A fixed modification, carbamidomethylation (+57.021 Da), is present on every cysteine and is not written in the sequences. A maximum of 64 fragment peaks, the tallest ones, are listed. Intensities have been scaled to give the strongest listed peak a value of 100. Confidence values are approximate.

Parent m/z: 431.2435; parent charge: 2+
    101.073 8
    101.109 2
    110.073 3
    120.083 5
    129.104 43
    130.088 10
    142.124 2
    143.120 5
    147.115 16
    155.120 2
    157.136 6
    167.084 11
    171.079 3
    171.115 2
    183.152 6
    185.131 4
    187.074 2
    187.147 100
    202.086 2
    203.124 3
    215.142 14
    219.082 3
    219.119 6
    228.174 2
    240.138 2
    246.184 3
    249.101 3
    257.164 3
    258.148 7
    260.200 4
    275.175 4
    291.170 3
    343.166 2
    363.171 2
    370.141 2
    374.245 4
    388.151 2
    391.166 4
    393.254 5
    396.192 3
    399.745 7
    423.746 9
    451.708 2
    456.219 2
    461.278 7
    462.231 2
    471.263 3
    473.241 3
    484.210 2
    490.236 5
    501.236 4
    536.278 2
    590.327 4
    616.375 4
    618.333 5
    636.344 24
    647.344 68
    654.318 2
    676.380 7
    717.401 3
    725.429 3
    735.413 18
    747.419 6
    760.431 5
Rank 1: TLGESNLK
Match confidence: almost certain, 99%
Modified residues: none; Precursor error: +14.0 ppm; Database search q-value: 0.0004; Organism: Carnobacterium maltaromaticum; Observed mass: 860.472 Da; Residues the ladder does not order: none
Peak identities:
    101.073 8 <n/a>
    101.109 2 <Imm-K>
    110.073 3 <n/a>
    120.083 5 <n/a>
    129.104 43 <y1-H2O>
    130.088 10 <y1-NH3>
    142.124 2 <n/a>
    143.120 5 <int LG-CO>
    147.115 16 <y1>
    155.120 2 <n/a>
    157.136 6 <n/a>
    167.084 11 <n/a>
    171.079 3 <n/a>
    171.115 2 <int LG>
    183.152 6 <n/a>
    185.131 4 <n/a>
    187.074 2 <int GE>
    187.147 100 <a2>
    202.086 2 <int SN>
    203.124 3 <n/a>
    215.142 14 <b2>
    219.082 3 <n/a>
    219.119 6 <n/a>
    228.174 2 <n/a>
    240.138 2 <n/a>
    246.184 3 <n/a>
    249.101 3 <n/a>
    257.164 3 <n/a>
    258.148 7 <n/a>
    260.200 4 <y2>
    275.175 4 <n/a>
    291.170 3 <n/a>
    343.166 2 <n/a>
    363.171 2 <n/a>
    370.141 2 <n/a>
    374.245 4 <y3>
    388.151 2 <int GESN>
    391.166 4 <n/a>
    393.254 5 <n/a>
    396.192 3 <n/a>
    399.745 7 <n/a>
    423.746 9 <n/a>
    451.708 2 <n/a>
    456.219 2 <n/a>
    461.278 7 <y4>
    462.231 2 <n/a>
    471.263 3 <n/a>
    473.241 3 <n/a>
    484.210 2 <n/a>
    490.236 5 <n/a>
    501.236 4 <n/a>
    536.278 2 <n/a>
    590.327 4 <y5>
    616.375 4 <n/a>
    618.333 5 <n/a>
    636.344 24 <n/a>
    647.344 68 <y6>
    654.318 2 <n/a>
    676.380 7 <n/a>
    717.401 3 <n/a>
    725.429 3 <n/a>
    735.413 18 <n/a>
    747.419 6 <n/a>
    760.431 5 <y7>

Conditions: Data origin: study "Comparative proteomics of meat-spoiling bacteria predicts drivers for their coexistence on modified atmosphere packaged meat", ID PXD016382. Experimental condition: material: bacterial cells; medium: meat simulation medium; time: exponential growth phase. Digested with trypsin. Spectra from Q Exactive HF-X, fragmentation method HCD.